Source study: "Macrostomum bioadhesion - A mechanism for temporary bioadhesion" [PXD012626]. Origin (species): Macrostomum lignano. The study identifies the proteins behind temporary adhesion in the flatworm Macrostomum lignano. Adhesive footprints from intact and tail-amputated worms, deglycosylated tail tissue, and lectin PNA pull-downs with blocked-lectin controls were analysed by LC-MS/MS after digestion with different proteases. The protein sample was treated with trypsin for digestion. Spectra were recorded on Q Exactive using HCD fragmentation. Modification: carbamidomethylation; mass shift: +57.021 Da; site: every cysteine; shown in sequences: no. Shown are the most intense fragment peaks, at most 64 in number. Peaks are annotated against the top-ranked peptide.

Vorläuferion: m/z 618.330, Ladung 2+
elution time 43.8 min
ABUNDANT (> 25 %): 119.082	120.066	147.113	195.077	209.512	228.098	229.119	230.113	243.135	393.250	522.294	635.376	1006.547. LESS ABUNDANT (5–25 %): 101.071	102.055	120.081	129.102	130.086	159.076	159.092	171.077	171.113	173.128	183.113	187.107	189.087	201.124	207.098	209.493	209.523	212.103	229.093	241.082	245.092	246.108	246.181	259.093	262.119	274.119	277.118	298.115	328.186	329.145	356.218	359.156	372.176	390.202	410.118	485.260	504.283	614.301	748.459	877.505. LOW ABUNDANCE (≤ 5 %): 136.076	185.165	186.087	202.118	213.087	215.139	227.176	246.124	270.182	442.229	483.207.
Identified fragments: 147.113 [y1], 246.181 [y2], 393.250 [y3], 522.294 [y4], 635.376 [y5], 748.459 [y6], 877.505 [y7], 1006.547 [y8], 230.113 [b2], 359.156 [b3], 129.102 [y1-H2O], 130.086 [y1-NH3], 504.283 [y4-H2O], 212.103 [b2-H2O], 213.087 [b2-NH3], 202.118 [a2], 356.218 [int. EII], 372.176 [int. EEI], 390.202 [int. IEF], 485.260 [int. EEII], 101.071 [Imm-Q], 102.055 [Imm-E], 120.081 [Imm-F]
Putative peptide: TQEEIIEFVK
Match confidence: 99%
Monoisotopic mass: 1234.6445 Da; Explained intensity: 39%; Backbone bonds with an ion: 8 of 9; Order not fixed by the main ion series: T1-Q2